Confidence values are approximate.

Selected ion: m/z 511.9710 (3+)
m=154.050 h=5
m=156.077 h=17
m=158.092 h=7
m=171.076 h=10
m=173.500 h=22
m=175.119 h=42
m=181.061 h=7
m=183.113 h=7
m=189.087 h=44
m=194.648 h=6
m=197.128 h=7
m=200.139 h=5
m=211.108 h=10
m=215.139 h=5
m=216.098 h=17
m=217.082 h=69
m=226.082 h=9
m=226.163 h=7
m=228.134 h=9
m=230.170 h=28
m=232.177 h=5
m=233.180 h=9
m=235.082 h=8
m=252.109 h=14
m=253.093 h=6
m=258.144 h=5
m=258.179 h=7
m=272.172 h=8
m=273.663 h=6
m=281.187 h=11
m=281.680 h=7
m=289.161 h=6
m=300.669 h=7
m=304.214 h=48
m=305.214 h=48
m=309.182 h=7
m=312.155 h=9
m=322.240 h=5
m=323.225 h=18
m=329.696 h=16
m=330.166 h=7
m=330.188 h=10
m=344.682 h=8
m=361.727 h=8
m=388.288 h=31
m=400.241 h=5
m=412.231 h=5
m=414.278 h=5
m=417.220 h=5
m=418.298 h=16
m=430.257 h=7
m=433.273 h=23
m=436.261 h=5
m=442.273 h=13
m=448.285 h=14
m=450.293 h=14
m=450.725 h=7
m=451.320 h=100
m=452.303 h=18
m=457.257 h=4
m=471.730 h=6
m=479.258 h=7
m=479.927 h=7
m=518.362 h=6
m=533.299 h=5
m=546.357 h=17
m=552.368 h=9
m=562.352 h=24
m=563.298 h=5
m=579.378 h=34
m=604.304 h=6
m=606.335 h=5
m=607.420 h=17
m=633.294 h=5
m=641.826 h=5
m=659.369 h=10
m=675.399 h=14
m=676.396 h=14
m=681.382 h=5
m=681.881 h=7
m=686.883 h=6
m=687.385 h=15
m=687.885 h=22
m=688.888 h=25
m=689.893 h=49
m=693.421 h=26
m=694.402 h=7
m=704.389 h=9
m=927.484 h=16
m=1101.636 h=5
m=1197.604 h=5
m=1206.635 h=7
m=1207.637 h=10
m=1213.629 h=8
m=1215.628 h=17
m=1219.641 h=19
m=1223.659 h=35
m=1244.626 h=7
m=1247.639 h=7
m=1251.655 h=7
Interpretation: (tmtpro)-QIEHDK(tmtpro)R (85%)
Chemical formula: C54[13C]14H114N16[15N]4O19
Monoisotopic mass: 1532.8920 Da
Mass error: -0.6 ppm
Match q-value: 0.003
Observed mass: 1532.891 Da
Order not shown by the fragments: none
Fragment annotation:
  175.119 y1
  607.420 y2
  304.214 y2(2+)
  361.727 y3(2+)
  430.257 y4(2+)
  330.188 y5(3+)
  1101.636 y6
  433.273 b1
  546.357 b2
  675.399 b3
  927.484 b5
  158.092 y1-17
  518.362 a2
  305.214 whole tag

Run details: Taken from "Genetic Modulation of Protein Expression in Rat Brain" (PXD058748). The sample originates from Rattus norvegicus. Recorded for this sample: material: whole brain. Enzyme used for proteolysis: trypsin. For these measurements the instrument was Orbitrap Fusion and fragmentation was done by HCD.